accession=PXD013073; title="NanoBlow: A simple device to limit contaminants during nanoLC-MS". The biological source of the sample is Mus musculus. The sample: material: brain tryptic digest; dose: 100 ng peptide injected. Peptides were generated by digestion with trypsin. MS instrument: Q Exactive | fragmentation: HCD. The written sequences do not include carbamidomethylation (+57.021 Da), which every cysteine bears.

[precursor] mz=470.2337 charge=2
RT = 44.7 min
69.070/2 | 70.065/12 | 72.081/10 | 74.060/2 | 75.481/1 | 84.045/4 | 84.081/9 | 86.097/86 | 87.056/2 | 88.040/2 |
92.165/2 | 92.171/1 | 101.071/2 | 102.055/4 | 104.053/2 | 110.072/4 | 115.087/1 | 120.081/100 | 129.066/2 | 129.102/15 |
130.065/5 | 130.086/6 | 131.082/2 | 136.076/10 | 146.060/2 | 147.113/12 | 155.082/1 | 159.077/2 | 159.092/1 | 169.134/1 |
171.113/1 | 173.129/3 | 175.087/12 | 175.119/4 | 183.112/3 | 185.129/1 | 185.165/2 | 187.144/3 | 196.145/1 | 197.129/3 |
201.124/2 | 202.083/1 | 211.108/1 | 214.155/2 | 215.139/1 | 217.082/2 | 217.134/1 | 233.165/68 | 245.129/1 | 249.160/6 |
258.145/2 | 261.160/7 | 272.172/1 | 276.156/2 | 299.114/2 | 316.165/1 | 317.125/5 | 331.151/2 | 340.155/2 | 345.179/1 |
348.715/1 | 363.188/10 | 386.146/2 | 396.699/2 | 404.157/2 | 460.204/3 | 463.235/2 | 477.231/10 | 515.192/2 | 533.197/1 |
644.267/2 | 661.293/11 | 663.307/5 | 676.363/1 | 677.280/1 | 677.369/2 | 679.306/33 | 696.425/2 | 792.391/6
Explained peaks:
- 147.113: y1
- 276.156: y2
- 363.188: y3
- 477.231: y4
- 679.306: y5
- 340.155: y5 2+
- 792.391: y6
- 396.699: y6 2+
- 261.160: b2
- 463.235: b3
- 129.102: y1-H2O
- 130.086: y1-NH3
- 258.145: y2-H2O
- 345.179: y3-H2O
- 460.204: y4-NH3
- 661.293: y5-H2O
- 331.151: y5-H2O 2+
- 233.165: a2
- 202.083: NS internal
- 217.082: SE internal
- 316.165: IW(+15.99) internal
- 317.125: W(+15.99)N internal
- 386.146: W(+15.99)NS-H2O internal
- 404.157: W(+15.99)NS internal
- 533.197: W(+15.99)NSE internal
- 84.045: imm E-H2O
- 84.081: imm K-NH3
- 86.097: imm L/I
- 87.056: imm N
- 102.055: imm E
- 120.081: imm F
- 159.092: imm W
Peptide: FIW(+15.99)NSEK (confidence 90%)
PTMs: oxidation on W3 | Molecular formula: C44H62N10O13 | Theoretical neutral mass: 938.4498 Da | Error: +3.3 ppm | Source protein: Sodium/potassium-transporting ATPase subunit beta-1 (Atp1b1, P14094) | Position in protein: 15-21 | Species: Mus musculus | Neutral mass: 938.453 Da | Residues the ladder does not order: none